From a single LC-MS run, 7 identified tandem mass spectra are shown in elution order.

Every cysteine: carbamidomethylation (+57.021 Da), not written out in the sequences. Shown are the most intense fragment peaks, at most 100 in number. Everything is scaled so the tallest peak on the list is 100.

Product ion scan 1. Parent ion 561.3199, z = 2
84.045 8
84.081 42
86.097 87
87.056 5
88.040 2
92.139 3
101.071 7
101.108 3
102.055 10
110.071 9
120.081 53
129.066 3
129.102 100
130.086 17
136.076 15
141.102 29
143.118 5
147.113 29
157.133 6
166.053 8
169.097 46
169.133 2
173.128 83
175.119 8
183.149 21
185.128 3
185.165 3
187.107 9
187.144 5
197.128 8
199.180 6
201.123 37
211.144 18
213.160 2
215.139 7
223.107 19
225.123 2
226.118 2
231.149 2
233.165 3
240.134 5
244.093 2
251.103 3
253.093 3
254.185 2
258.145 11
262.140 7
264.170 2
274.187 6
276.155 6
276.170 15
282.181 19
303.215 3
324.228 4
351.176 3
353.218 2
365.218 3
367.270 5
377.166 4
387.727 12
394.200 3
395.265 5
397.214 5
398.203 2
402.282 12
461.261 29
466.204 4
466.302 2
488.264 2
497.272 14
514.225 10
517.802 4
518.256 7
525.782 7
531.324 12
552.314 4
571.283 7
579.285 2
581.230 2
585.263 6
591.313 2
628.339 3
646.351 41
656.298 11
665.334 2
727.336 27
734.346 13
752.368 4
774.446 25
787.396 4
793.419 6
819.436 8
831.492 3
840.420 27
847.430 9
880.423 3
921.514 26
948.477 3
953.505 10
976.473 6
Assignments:
* 147.113 = y(1)
* 303.215 = y(2)
* 402.282 = y(3)
* 531.324 = y(4)
* 646.351 = y(5)
* 774.446 = y(6)
* 387.727 = y(6)(2+)
* 921.514 = y(7)
* 461.261 = y(7)(2+)
* 517.802 = y(8)(2+)
* 201.123 = b(2)
* 591.313 = b(5)
* 488.264 = b(8)(2+)
* 129.102 = y(1)-18
* 130.086 = y(1)-17
* 628.339 = y(5)-18
* 173.128 = a(2)
* 552.314 = parent-18(2+)
* 84.045 = imm(E-18)
* 84.081 = imm(K-17)
* 86.097 = imm(L/I)
* 88.040 = imm(D)
* 101.108 = imm(K)
* 102.055 = imm(E)
* 120.081 = imm(F)
Potential peptides:
* SLFKDEVRK - 99%
Mods: none
From protein: GMP synthase [glutamine-hydrolyzing] (guaA, A3DCD4)
Measured neutral mass: 1120.625 Da

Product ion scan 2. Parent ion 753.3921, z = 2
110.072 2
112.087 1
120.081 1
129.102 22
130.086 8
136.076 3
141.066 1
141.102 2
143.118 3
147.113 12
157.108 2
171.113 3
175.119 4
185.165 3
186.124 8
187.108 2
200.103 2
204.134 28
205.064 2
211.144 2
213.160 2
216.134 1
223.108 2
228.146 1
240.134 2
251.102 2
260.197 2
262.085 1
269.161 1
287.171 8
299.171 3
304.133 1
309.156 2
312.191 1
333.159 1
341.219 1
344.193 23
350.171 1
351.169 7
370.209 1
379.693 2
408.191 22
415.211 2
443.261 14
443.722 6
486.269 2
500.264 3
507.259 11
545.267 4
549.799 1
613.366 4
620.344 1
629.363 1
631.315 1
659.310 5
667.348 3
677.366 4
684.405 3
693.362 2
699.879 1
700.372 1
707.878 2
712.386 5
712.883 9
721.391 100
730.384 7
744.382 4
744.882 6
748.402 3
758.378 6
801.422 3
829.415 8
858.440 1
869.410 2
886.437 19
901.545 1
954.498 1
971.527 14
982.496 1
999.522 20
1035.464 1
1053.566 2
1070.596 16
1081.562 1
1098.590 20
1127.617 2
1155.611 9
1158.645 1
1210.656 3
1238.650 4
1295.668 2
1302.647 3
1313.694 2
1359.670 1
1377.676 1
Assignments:
* 147.113 = y(1)
* 204.134 = y(2)
* 351.169 = y(3)
* 408.191 = y(4)
* 507.259 = y(5)
* 620.344 = y(6)
* 677.366 = y(7)
* 748.402 = y(8)
* 228.146 = b(2)
* 545.267 = b(5)
* 659.310 = b(6)
* 758.378 = b(7)
* 379.693 = b(7)(2+)
* 829.415 = b(8)
* 415.211 = b(8)(2+)
* 886.437 = b(9)
* 443.722 = b(9)(2+)
* 999.522 = b(10)
* 500.264 = b(10)(2+)
* 1098.590 = b(11)
* 549.799 = b(11)(2+)
* 1155.611 = b(12)
* 1302.647 = b(13)
* 1359.670 = b(14)
* 129.102 = y(1)-18
* 130.086 = y(1)-17
* 186.124 = y(2)-18
* 187.108 = y(2)-17
* 287.171 = y(3)-64
* 333.159 = y(3)-18
* 344.193 = y(4)-64
* 443.261 = y(5)-64
* 613.366 = y(7)-64
* 684.405 = y(8)-64
* 869.410 = b(9)-17
* 982.496 = b(10)-17
* 1081.562 = b(11)-17
* 1238.650 = b(13)-64
* 1295.668 = b(14)-64
* 631.315 = a(6)
* 730.384 = a(7)
* 801.422 = a(8)
* 858.440 = a(9)
* 971.527 = a(10)
* 1070.596 = a(11)
* 1127.617 = a(12)
* 721.391 = parent-64(2+)
* 744.382 = parent-18(2+)
* 744.882 = parent-17(2+)
* 143.118 = int. VA-28
* 171.113 = int. VA
* 185.165 = int. IV-28
* 205.064 = int. GM[Oxidation]
* 213.160 = int. IV
* 262.085 = int. GM[Oxidation]G
* 304.133 = int. VGM[Oxidation]
* 341.219 = int. VAGI
* 112.087 = imm(R-17)
Potential peptides:
* RASTENVAGIVGM[Oxidation]GK - 99%
Mods: oxidation on M13
From protein: Cysteine desulfurase IscS (iscS, A3DDC6)
Measured neutral mass: 1504.770 Da

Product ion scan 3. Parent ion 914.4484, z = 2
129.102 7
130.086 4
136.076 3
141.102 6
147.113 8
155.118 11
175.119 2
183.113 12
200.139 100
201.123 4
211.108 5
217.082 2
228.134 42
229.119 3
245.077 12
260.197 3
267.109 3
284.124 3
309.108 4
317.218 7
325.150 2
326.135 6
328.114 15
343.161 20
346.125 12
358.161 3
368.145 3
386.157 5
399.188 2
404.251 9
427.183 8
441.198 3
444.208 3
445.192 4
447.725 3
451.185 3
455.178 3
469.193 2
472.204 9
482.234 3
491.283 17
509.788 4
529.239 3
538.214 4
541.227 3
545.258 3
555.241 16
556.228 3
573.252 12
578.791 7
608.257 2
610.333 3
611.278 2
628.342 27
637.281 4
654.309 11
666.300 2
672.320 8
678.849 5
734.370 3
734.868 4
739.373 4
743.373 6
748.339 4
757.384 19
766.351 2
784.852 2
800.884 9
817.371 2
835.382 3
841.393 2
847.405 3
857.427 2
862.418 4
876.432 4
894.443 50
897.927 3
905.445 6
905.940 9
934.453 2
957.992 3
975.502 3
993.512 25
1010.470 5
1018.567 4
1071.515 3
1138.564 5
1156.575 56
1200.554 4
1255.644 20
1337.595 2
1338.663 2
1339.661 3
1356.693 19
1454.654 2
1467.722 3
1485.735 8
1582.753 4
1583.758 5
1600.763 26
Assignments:
* 147.113 = y(1)
* 260.197 = y(2)
* 317.218 = y(3)
* 404.251 = y(4)
* 491.283 = y(5)
* 628.342 = y(6)
* 757.384 = y(7)
* 894.443 = y(8)
* 447.725 = y(8)(2+)
* 993.512 = y(9)
* 1156.575 = y(10)
* 578.791 = y(10)(2+)
* 1255.644 = y(11)
* 1356.693 = y(12)
* 678.849 = y(12)(2+)
* 1485.735 = y(13)
* 743.373 = y(13)(2+)
* 1600.763 = y(14)
* 800.884 = y(14)(2+)
* 857.427 = y(15)(2+)
* 228.134 = b(2)
* 343.161 = b(3)
* 472.204 = b(4)
* 573.252 = b(5)
* 672.320 = b(6)
* 835.382 = b(7)
* 934.453 = b(8)
* 1071.515 = b(9)
* 1200.554 = b(10)
* 784.852 = b(14)(2+)
* 841.393 = b(15)(2+)
* 129.102 = y(1)-18
* 130.086 = y(1)-17
* 610.333 = y(6)-18
* 739.373 = y(7)-18
* 876.432 = y(8)-18
* 975.502 = y(9)-18
* 1138.564 = y(10)-18
* 1339.661 = y(12)-17
* 1467.722 = y(13)-18
* 734.370 = y(13)-18(2+)
* 1582.753 = y(14)-18
* 211.108 = b(2)-17
* 325.150 = b(3)-18
* 326.135 = b(3)-17
* 455.178 = b(4)-17
* 555.241 = b(5)-18
* 556.228 = b(5)-17
* 654.309 = b(6)-18
* 817.371 = b(7)-18
* 200.139 = a(2)
* 444.208 = a(4)
* 545.258 = a(5)
* 905.445 = parent-18(2+)
* 905.940 = parent-17(2+)
* 183.113 = int. TV-18
* 201.123 = int. TV
* 217.082 = int. DE-28
* 229.119 = int. ID
* 245.077 = int. DE
* 267.109 = int. HE
* 328.114 = int. DET-18
* 346.125 = int. DET
* 358.161 = int. IDE
* 445.192 = int. DETV
* 529.239 = int. YVHE
* 136.076 = imm(Y)
* 734.868 = y(13)-18(2+) iso1
* 1583.758 = y(14)-18 iso1
Potential peptides:
* NIDETVYVHEHSSGLK - 99%
Mods: none
From protein: Peptidase M16 domain protein (Cthe_0985, A3DE38)
Measured neutral mass: 1826.882 Da

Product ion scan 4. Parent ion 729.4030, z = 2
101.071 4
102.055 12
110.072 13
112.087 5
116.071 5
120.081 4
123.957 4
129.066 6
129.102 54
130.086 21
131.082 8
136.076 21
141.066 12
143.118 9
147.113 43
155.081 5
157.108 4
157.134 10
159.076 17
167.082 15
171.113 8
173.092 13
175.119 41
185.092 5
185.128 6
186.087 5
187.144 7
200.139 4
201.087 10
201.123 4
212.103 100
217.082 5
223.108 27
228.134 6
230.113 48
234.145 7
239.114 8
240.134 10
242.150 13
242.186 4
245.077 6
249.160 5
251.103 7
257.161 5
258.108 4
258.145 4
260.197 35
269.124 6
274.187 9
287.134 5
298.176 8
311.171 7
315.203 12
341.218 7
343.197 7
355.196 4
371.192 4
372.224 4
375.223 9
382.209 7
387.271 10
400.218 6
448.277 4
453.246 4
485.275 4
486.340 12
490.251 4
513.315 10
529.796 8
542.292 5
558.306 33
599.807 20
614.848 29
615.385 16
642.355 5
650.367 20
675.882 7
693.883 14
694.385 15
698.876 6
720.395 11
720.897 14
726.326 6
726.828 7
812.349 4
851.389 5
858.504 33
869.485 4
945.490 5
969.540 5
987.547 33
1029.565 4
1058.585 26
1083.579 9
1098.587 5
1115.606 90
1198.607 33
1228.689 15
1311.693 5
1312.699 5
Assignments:
* 175.119 = y(1)
* 274.187 = y(2)
* 387.271 = y(3)
* 486.340 = y(4)
* 615.385 = y(5)
* 858.504 = y(7)
* 987.547 = y(8)
* 1058.585 = y(9)
* 529.796 = y(9)(2+)
* 1115.606 = y(10)
* 558.306 = y(10)(2+)
* 1228.689 = y(11)
* 614.848 = y(11)(2+)
* 650.367 = y(12)(2+)
* 693.883 = y(13)(2+)
* 159.076 = b(2)
* 230.113 = b(3)
* 343.197 = b(4)
* 400.218 = b(5)
* 157.108 = y(1)-18
* 257.161 = y(2)-17
* 969.540 = y(8)-18
* 485.275 = y(8)-18(2+)
* 1098.587 = y(10)-17
* 141.066 = b(2)-18
* 212.103 = b(3)-18
* 382.209 = b(5)-18
* 453.246 = b(6)-18
* 131.082 = a(2)
* 315.203 = a(4)
* 372.224 = a(5)
* 720.395 = parent-18(2+)
* 101.071 = int. GA-28
* 129.066 = int. GA
* 143.118 = int. LG-28
* 157.134 = int. AL-28
* 171.113 = int. LG
* 173.092 = int. AE-28
* 185.128 = int. AL
* 201.087 = int. AE
* 217.082 = int. DE-28
* 240.134 = int. EK-18
* 242.150 = int. ALG
* 245.077 = int. DE
* 258.108 = int. GAE
* 258.145 = int. EK
* 371.192 = int. LGAE
* 102.055 = imm(E)
* 112.087 = imm(R-17)
* 694.385 = y(13)(2+) iso1
* 720.897 = parent-18(2+) iso1
Potential peptides:
* ASALGAEKDEVIVR - 99%
Mods: none
From protein: Arginine--tRNA ligase (argS, A3DGS4)
Measured neutral mass: 1456.791 Da

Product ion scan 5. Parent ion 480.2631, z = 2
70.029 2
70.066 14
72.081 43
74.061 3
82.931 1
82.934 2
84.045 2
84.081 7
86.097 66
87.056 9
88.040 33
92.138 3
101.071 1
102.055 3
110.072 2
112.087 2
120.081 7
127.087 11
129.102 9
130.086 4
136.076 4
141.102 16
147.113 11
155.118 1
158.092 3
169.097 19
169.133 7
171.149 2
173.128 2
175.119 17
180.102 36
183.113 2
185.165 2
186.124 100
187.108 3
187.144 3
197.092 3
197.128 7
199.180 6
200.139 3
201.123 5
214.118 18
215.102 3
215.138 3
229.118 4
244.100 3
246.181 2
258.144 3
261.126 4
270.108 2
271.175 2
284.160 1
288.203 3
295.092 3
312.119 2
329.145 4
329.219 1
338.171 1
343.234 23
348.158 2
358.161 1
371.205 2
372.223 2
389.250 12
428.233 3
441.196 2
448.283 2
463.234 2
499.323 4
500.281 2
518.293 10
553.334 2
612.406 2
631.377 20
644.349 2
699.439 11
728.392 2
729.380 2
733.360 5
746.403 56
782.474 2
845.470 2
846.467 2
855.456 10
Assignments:
* 175.119 = y(1)
* 288.203 = y(2)
* 389.250 = y(3)
* 518.293 = y(4)
* 631.377 = y(5)
* 746.403 = y(6)
* 845.470 = y(7)
* 214.118 = b(2)
* 329.145 = b(3)
* 158.092 = y(1)-17
* 271.175 = y(2)-17
* 372.223 = y(3)-17
* 500.281 = y(4)-18
* 728.392 = y(6)-18
* 729.380 = y(6)-17
* 197.092 = b(2)-17
* 312.119 = b(3)-17
* 87.056 = a(1)
* 186.124 = a(2)
* 187.108 = int. VD-28
* 187.144 = int. TL-28
* 197.128 = int. TL-18
* 201.123 = int. DL-28
* 215.102 = int. VD
* 215.138 = int. TL
* 229.118 = int. DL
* 358.161 = int. DLE
* 72.081 = imm(V)
* 74.061 = imm(T)
* 84.045 = imm(E-18)
* 86.097 = imm(L/I)
* 88.040 = imm(D)
* 102.055 = imm(E)
* 112.087 = imm(R-17)
* 846.467 = y(7) iso1
Potential peptides:
* NVDLETLR - 99%
Mods: none
From protein: Bifunctional enzyme Fae/Hps (fae-hps, O27518)
Measured neutral mass: 958.512 Da
Probably co-isolated: LM[Oxidation]SLGVPVK (2+), giving y(1) 147.113, y(2) 246.181, b(2) 261.126, y(3) 343.234, b(3) 348.158, y(5) 499.323, y(6) 612.406, y(7) 699.439

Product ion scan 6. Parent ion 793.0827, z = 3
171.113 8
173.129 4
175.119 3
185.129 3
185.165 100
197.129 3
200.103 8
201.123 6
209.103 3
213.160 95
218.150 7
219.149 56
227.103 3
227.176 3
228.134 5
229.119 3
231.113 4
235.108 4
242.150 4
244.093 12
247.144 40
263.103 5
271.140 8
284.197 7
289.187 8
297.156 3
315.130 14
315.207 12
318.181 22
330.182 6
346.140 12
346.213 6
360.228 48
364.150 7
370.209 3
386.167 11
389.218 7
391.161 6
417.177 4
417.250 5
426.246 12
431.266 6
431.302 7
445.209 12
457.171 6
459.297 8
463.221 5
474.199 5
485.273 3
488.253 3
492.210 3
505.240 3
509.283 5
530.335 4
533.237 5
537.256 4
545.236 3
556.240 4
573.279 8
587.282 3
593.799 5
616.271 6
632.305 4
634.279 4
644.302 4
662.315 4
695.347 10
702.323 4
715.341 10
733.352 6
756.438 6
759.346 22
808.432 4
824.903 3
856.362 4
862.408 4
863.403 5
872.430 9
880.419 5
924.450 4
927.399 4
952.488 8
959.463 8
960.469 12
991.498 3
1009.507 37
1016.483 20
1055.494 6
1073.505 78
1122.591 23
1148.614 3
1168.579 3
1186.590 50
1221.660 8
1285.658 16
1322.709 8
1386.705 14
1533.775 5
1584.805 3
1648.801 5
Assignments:
* 218.150 = y(2)
* 289.187 = y(3)
* 426.246 = y(4)
* 573.279 = y(5)
* 702.323 = y(6)
* 759.346 = y(7)
* 872.430 = y(8)
* 959.463 = y(9)
* 1016.483 = y(10)
* 1073.505 = y(11)
* 537.256 = y(11)(2+)
* 1186.590 = y(12)
* 593.799 = y(12)(2+)
* 1285.658 = y(13)
* 1386.705 = y(14)
* 1533.775 = y(15)
* 1648.801 = y(16)
* 824.903 = y(16)(2+)
* 924.450 = y(18)(2+)
* 1009.507 = y(20)(2+)
* 213.160 = b(2)
* 360.228 = b(3)
* 459.297 = b(4)
* 530.335 = b(5)
* 201.123 = y(2)-17
* 509.283 = y(5)-64
* 695.347 = y(7)-64
* 808.432 = y(8)-64
* 952.488 = y(10)-64
* 1055.494 = y(11)-18
* 1122.591 = y(12)-64
* 1168.579 = y(12)-18
* 1221.660 = y(13)-64
* 1322.709 = y(14)-64
* 1584.805 = y(16)-64
* 880.419 = y(17)-17(2+)
* 185.165 = a(2)
* 431.302 = a(4)
* 171.113 = int. VA
* 200.103 = int. AQ
* 209.103 = int. HA
* 219.149 = int. VF-28
* 228.134 = int. IGG
* 235.108 = int. DF-28
* 242.150 = int. VAA
* 244.093 = int. QD
* 247.144 = int. VF
* 263.103 = int. DF
* 271.140 = int. AAQ
* 315.130 = int. AQD
* 318.181 = int. FVA
* 346.140 = int. DFT-18
* 346.213 = int. VFV
* 364.150 = int. DFT
* 370.209 = int. VAAQ
* 386.167 = int. AAQD
* 389.218 = int. FVAA
* 391.161 = int. QDF
* 417.250 = int. VFVA
* 463.221 = int. DFTV
* 492.210 = int. QDFT
Potential peptides:
* LVFVAAQDFTVIGGSLGEM[Oxidation]HAAK - 99%
Mods: oxidation on M19
From protein: Carboxyl transferase (Cthe_0699, A3DDA5)
Measured neutral mass: 2376.226 Da

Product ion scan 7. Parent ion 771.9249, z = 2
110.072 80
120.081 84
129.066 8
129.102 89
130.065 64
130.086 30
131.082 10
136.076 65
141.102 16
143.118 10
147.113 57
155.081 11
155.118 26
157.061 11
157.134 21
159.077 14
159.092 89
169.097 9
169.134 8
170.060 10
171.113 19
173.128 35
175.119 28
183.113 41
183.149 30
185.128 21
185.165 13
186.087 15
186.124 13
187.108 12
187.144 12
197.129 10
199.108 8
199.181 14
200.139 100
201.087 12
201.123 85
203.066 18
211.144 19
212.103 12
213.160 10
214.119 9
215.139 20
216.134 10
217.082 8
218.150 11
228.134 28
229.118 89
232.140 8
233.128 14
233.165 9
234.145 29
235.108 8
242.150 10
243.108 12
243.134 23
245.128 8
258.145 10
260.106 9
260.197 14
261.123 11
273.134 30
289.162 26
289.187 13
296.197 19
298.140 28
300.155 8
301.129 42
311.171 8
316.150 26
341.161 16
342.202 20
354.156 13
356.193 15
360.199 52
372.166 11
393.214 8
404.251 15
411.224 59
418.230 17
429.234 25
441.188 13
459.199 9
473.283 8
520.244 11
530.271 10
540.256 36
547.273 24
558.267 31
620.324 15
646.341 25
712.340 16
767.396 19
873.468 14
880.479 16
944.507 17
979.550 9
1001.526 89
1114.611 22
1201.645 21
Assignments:
* 147.113 = y(1)
* 218.150 = y(2)
* 289.187 = y(3)
* 418.230 = y(4)
* 547.273 = y(5)
* 646.341 = y(6)
* 873.468 = y(8)
* 944.507 = y(9)
* 1001.526 = y(10)
* 1114.611 = y(11)
* 1201.645 = y(12)
* 229.118 = b(2)
* 342.202 = b(3)
* 429.234 = b(4)
* 129.102 = y(1)-18
* 130.086 = y(1)-17
* 200.139 = y(2)-18
* 411.224 = b(4)-18
* 767.396 = b(8)-17
* 880.479 = b(9)-17
* 979.550 = b(10)-17
* 201.123 = a(2)
* 242.150 = int. IGA
* 243.108 = int. GAN
* 258.145 = int. SIG
* 298.140 = int. DLS-18
* 316.150 = int. DLS
* 356.193 = int. IGAN
Potential peptides:
* LDLSIGANIVEEAAK - 99%
Mods: none
From protein: Extracellular solute-binding protein family 1 (Cthe_1957, A3DGU6)
Measured neutral mass: 1541.835 Da

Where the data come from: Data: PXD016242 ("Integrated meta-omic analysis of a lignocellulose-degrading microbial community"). Sample details: organism: SEM1b microbial consortium (Ruminiclostridium thermocellum, Coprothermobacter proteolyticus, Methanothermobacter thermautotrophicus and others); material: cells from culture; medium: spruce cellulose medium; time: 23 h. enzyme=trypsin. MS instrument: Q Exactive | fragmentation: HCD.